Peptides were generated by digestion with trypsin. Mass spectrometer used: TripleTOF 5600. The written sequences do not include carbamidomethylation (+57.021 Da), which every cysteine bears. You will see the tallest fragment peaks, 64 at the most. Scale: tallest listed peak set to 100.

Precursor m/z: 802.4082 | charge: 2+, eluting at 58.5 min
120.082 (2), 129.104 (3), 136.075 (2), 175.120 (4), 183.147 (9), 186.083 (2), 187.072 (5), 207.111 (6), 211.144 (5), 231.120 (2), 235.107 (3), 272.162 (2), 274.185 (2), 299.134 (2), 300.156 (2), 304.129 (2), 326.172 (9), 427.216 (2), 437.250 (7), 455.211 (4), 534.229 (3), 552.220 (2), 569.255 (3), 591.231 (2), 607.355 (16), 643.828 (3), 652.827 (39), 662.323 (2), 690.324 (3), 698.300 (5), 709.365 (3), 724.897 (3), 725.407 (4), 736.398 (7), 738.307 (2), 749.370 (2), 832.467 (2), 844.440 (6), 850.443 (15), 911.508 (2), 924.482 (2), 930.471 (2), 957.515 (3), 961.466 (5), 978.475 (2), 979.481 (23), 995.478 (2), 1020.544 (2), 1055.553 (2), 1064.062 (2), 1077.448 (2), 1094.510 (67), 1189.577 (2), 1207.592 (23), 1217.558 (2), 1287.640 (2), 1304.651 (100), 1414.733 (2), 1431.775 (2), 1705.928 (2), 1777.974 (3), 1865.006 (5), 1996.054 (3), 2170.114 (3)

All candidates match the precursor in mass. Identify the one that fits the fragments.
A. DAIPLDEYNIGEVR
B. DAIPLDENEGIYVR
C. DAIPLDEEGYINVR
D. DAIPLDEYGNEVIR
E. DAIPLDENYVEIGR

DAIPLDENEGIYVR, choice B.

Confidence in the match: 90%
Peak assignments:
m/z 136.075: imm Y
m/z 175.120: y1
m/z 183.147: IP-CO internal
m/z 187.072: b2
m/z 211.144: IP internal
m/z 272.162: a3
m/z 274.185: y2
m/z 300.156: b3
m/z 326.172: PLD internal
m/z 437.250: y3
m/z 455.211: PLDE internal
m/z 569.255: PLDEN internal
m/z 607.355: y5
m/z 643.828: y11-H2O^2+
m/z 652.827: y11^2+
m/z 698.300: PLDENE internal
m/z 709.365: y12^2+
m/z 736.398: y6
m/z 850.443: y7
m/z 961.466: y8-H2O
m/z 979.481: y8
m/z 1094.510: y9
m/z 1189.577: y10-H2O
m/z 1207.592: y10
m/z 1304.651: y11